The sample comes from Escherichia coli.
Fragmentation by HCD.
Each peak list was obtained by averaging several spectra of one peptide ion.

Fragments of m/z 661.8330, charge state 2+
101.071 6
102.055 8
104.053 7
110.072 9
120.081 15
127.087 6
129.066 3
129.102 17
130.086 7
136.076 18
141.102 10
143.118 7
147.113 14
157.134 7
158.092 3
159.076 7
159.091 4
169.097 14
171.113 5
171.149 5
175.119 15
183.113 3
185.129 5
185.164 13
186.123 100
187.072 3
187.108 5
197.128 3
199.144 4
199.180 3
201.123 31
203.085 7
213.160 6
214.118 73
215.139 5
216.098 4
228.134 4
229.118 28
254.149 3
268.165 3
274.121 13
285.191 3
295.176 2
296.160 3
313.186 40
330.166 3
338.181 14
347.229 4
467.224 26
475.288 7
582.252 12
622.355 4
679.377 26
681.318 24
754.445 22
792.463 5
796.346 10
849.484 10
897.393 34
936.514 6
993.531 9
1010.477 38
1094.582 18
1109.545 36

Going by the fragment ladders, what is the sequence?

The precursor ion at m/z 661.8330 carries charge 2+, so its neutral mass is 1321.651 Da.

We read the y series from the C-terminus, starting from water plus a proton (19.018):
y1 175.119: +156.101 = R
y2 338.181: +163.062 = Y
y3 467.224: +129.043 = E
y4 582.252: +115.028 = a mass that would fit D
y5 681.318: +99.066 = V
y6 796.346: +115.028 = D
y7 897.393: +101.047 = T
y8 1010.477: +113.084 = L/I
y9 1109.545: +99.068 = V
Difference between MH+ and the last y ion: 213.11 = a gap, perhaps G + R, or N + V

b ions in order from the N-terminus, measured from a proton (1.007):
b2 214.118: +213.111 = a gap, perhaps G + R, or N + V
b3 313.186: +99.068 = V

These singly charged ions give only part of the sequence: (213.111 Da)VLTDV(115.028 Da)EYR. L is written for L/I.

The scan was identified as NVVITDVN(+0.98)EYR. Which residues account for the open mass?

NV accounts for the 213.111 gap (calc. 213.111).
N(+0.98) accounts for the 115.028 gap (calc. 115.027).
Its calculated mass is 1321.651 Da, and the precursor gives 1321.651.

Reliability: 99%
Fragment assignments: y1 at 175.119; y2 at 338.181; y3 at 467.224; y4 at 582.252; y5 at 681.318; y6 at 796.346; y7 at 897.393; y8 at 1010.477; y9 at 1109.545; b2 at 214.118; b3 at 313.186; y1-NH3 at 158.092; b3-H2O at 295.176; b3-NH3 at 296.160; a2 at 186.123; a3 at 285.191; internal-VV-CO at 171.149; internal-VI-CO at 185.164; internal-IT-H2O at 197.128; internal-VV at 199.144; internal-VI at 213.160; internal-IT at 215.139; internal-ITD at 330.166; imm E at 102.055; imm Y at 136.076